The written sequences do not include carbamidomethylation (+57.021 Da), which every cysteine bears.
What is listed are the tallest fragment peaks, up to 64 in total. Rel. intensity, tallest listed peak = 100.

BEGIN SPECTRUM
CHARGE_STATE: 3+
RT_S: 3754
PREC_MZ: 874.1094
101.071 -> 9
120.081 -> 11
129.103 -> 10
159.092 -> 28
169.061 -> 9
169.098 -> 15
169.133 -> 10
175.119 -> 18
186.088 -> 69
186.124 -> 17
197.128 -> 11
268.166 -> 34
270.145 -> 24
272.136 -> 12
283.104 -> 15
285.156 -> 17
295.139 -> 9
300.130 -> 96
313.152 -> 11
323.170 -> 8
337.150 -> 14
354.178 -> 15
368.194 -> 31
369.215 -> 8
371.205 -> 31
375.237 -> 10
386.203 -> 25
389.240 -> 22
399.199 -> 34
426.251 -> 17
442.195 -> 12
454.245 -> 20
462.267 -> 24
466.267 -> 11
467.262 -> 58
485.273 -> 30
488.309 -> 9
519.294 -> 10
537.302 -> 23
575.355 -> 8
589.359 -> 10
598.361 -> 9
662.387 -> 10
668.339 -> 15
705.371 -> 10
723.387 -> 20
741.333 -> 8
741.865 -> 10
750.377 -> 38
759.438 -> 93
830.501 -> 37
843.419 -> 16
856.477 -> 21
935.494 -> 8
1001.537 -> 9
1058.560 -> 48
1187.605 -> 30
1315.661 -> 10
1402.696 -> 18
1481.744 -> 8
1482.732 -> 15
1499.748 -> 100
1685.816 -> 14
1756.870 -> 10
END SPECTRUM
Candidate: ANNVPATPVAWPSQEGQNPSLSSIR, very high, 99%
Modifications: none
Formula: C113H178N34O38
Calculated monoisotopic mass: 2619.3041 Da
Explained intensity: 71%
Protein match: Carbamoyl-phosphate synthase [ammonia], mitochondrial (CPS1, P31327)
Position in protein: 1400-1424
Taxon: Homo sapiens
Neutral mass: 2619.306 Da
Order not shown by the fragments: A1-N2, P5-T7, P8-V9, Q17-N18, S23-I24
Marked peaks:
101.071	Imm-Q
159.092	Imm-W
169.061	b2-NH3
169.098	int PA
169.133	int VP-CO
175.119	y1
186.088	b2
197.128	int VP
268.166	int VPA
270.145	int PAT
272.136	a3
283.104	b3-NH3
295.139	int PSQ-H2O
300.130	b3
313.152	int PSQ
369.215	int VPAT
371.205	a4
375.237	y3
399.199	b4
442.195	int PSQE
454.245	int PVAW
462.267	y4
466.267	int PATPV
537.302	int PATPVA
575.355	y5
662.387	y6
668.339	b7
741.865	y14-NH3^2
750.377	y14^2
759.438	y7
843.419	y15^2
935.494	b10
1001.537	y9
1058.560	y10
1187.605	y11
1315.661	y12
1402.696	y13
1481.744	y14-H2O
1482.732	y14-NH3
1499.748	y14
1685.816	y15
1756.870	y16

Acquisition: In terms of species, the sample is from Homo sapiens. Fragmentation | HCD.